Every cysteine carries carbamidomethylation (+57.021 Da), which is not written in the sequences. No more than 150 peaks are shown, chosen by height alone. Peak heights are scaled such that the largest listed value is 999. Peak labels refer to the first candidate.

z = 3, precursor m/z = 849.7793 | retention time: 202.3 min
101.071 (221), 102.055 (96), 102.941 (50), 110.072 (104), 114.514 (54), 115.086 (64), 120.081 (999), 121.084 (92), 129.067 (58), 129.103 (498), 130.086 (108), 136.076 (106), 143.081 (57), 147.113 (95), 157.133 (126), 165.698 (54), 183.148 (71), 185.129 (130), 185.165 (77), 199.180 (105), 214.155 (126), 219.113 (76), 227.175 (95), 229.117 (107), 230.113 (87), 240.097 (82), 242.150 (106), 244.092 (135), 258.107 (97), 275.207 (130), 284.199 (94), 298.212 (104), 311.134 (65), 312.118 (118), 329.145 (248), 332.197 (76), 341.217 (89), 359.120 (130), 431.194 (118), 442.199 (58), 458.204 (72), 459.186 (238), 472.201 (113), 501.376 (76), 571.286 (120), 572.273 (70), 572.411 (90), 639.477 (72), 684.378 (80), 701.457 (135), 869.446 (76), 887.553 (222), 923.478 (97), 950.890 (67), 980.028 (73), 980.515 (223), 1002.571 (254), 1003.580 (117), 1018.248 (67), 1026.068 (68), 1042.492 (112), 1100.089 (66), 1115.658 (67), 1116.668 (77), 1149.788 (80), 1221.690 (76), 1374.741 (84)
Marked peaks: y_1 at 147.113 | y_2 at 275.207 | y_4 at 501.376 | y_5 at 572.411 | y_6 at 701.457 | y_8 at 887.553 | y_9 at 1002.571 | y_10 at 1115.658 | y_13 at 1374.741 | y_17++ at 923.478 | y_18++ at 980.028 | b_2 at 258.107 | b_3 at 329.145 | y_1-H2O at 129.103 | y_1-NH3 at 130.086 | b_2-H2O at 240.097 | b_3-H2O at 311.134 | b_3-NH3 at 312.118 | b_4-H2O at 458.204 | b_4-NH3 at 459.186 | b_5-H2O at 571.286 | b_5-NH3 at 572.273 | b_6-H2O at 684.378 | b_9-H2O at 1042.492 | a_1 at 101.071 | a_2 at 230.113 | internal AL-CO at 157.133 | internal AL at 185.129 | internal LL-CO at 199.180 | internal AF at 219.113 | internal LL at 227.175 | internal DL at 229.117 | internal NE at 244.092 | internal ALL at 298.212 | internal AFL at 332.197 | internal LLN at 341.217 | internal NED at 359.120 | internal LNED at 472.201 | imm E at 102.055 | imm F at 120.081 | imm F iso1 at 121.084 | y_9 iso1 at 1003.580 | y_10 iso1 at 1116.668
Interpretation: QEAFLLNEDLGDSLDSVEALLKK
Assignment confidence: high, 99%
Modifications: none | Monoisotopic mass: 2546.3116 Da | Error: +1.8 ppm | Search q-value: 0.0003 | From protein: Spectrin alpha chain, non-erythrocytic 1 (SPTAN1, Q13813) | Precursor neutral mass: 2546.316 Da

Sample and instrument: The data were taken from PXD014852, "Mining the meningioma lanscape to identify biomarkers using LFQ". The sample originates from Homo sapiens. Conditions of this sample: material: brain tumor tissue; clinical group: meningioma. The proteins had been digested by trypsin. Fragmentation was carried out by HCD, with Q Exactive as the instrument.